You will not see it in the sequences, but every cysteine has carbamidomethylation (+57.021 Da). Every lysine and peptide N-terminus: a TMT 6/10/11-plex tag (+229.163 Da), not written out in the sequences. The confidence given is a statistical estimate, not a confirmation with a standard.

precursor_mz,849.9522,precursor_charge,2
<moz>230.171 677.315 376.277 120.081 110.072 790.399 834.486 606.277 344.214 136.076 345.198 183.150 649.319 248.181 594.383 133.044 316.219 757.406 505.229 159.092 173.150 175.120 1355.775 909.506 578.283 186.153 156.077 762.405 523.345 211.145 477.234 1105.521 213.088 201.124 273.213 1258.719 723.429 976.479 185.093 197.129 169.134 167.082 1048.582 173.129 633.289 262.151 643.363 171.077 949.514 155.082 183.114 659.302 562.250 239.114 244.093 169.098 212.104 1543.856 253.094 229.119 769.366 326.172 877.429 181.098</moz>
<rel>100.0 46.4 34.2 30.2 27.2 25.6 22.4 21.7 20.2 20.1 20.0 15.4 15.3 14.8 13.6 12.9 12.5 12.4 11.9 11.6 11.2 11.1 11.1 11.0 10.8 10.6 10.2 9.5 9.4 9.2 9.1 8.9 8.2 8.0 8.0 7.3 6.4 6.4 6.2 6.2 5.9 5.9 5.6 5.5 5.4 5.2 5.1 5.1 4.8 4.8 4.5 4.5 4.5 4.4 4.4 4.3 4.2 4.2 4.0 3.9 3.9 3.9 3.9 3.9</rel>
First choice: N[+0.9840]CTAIWEAFK (0.99)
PTMs: deamidation on N1; Formula: C72[13C]8H121N15[15N]2O21S; Theoretical neutral mass: 1697.8853 Da; From protein: ADP-ribosyl cyclase/cyclic ADP-ribose hydrolase 2 (Bst1, Q64277); Residues: 59-68; Residues the ladder does not order: none
Peak identities:
immonium F 120.081
immonium C(cam) 133.044
immonium W 159.092
cleaved tag 230.171
b(1) 345.198
y(1) 376.277
a(2) 477.234
b(2) 505.229
y(2) 523.345
a(3) 578.283
y(3) 594.383
b(3) 606.277
a(4) 649.319
b(4)-H2O 659.302
b(4) 677.315
y(4) 723.429
a(5) 762.405
b(5) 790.399
y(5) 909.506
b(6) 976.479
b(7) 1105.521

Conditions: The sample was taken from Mus musculus. Sample details: strain: C57BL/6J; material: pancreatic islets.